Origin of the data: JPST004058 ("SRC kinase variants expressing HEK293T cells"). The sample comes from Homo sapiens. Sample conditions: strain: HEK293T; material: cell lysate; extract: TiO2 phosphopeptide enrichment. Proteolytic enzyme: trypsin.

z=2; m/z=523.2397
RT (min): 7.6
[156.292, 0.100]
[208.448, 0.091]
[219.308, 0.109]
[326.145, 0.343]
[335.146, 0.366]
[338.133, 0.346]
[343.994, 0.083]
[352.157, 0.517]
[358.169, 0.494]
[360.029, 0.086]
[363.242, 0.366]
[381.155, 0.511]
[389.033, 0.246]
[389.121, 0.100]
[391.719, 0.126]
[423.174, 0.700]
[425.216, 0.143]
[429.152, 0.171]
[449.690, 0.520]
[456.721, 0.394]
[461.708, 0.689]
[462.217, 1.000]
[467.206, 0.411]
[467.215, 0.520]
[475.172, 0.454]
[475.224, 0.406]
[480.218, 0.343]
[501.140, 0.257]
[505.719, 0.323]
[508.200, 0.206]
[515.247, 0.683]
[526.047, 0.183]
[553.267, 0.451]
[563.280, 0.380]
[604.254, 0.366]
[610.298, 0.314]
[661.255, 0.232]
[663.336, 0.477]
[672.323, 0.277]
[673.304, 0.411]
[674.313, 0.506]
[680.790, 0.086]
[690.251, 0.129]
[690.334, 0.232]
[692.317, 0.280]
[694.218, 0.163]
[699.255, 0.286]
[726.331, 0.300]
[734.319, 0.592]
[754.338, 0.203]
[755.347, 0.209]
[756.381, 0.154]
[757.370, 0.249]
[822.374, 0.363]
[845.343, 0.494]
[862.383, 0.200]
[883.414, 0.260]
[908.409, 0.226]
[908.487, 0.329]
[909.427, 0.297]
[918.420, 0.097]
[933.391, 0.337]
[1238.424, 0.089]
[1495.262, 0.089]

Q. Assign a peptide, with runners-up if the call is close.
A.
1. HSTVQHSYS [0.99]

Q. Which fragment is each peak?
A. y(8) (908.409), b(3) +HST (326.145), b(4) +V (425.216), b(5) +Q (553.267), b(6) +H (690.334), y(3)-H2O (338.133), y(6)-NH3^2 (352.157), b(6)-H2O (672.323), b(6)-NH3 (673.304), b(8)-H2O^2 (461.708)

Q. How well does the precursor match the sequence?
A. Taking 523.2385 as the calculated m/z, the error equals +2.3 ppm.

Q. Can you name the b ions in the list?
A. b3, b4, b5 and b6.